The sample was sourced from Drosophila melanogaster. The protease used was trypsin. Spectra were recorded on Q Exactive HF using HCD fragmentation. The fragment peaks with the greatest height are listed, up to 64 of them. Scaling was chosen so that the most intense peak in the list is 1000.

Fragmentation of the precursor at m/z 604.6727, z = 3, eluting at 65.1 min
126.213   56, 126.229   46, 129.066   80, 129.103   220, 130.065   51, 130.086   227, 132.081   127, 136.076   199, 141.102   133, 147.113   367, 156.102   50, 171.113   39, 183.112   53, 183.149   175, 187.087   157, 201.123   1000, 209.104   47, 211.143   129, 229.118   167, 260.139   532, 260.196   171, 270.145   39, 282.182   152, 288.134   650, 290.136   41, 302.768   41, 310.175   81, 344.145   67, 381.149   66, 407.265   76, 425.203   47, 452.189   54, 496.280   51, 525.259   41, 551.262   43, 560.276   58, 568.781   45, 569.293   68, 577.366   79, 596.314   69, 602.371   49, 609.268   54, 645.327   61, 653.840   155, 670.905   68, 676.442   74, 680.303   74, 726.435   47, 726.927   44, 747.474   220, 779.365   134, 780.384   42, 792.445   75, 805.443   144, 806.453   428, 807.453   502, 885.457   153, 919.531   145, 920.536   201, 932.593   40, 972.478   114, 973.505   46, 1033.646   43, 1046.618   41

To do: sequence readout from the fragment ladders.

The precursor, m/z 604.6727 with charge state 3+, has neutral mass 1810.996 Da.

From a start of water plus a proton (19.018), the y ions read from the C-terminal end:
y1 147.113: +128.095 = K
y2 260.196: +113.083 = L/I
y3 407.265: +147.069 = F
y5 577.366: +170.101 = perhaps A + V, or G + L/I (order unknown)
y6 676.442: +99.076 = V
y7 747.474: +71.032 = A
y8 932.593: +185.119 = K(+57.02)
y9 1033.646: +101.053 = T
What remains between the final y ion and the whole peptide (MH+)? 778.36 = an unresolved gap

b-ion ladder, read starting at the N-terminus, from a single proton (1.007):
b2 229.118: +228.111 = perhaps D + L/I, or E + V, or M + P (order unknown)
b3 344.145: +115.027 = D
b5 609.268: +265.123 = perhaps H + Q (order unknown)
b6 680.303: +71.035 = A
b7 779.365: +99.062 = V

Together the steps give <228.111>D<265.123>AVTK[Carbamidomethyl]AV<170.101>FLK, with each open stretch written as its mass. I and L are not distinguished.

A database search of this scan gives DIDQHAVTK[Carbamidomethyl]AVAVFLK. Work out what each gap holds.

228.111 Da is DI, whose residues add up to 228.111.
265.123 Da is QH, whose residues add up to 265.117.
170.101 Da is AV, whose residues add up to 170.106.
Peptide mass: 1810.994 Da (calculated).

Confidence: 0.90
Labelled peaks: {"y1-H2O": 129.103, "y1-NH3": 130.086, "y1": 147.113, "a2": 201.123, "b2": 229.118, "y2": 260.196, "b3": 344.145, "int(DQH)": 381.149, "y3": 407.265, "int(DQHA)": 452.189, "b10-NH3++": 560.276, "b10++": 568.781, "y5": 577.366, "y11++": 602.371, "b5": 609.268, "b12-NH3++": 645.327, "b12++": 653.840, "y12++": 670.905, "y6": 676.442, "b6": 680.303, "y7": 747.474, "b7": 779.365, "y14++": 792.445, "y8": 932.593, "y9": 1033.646}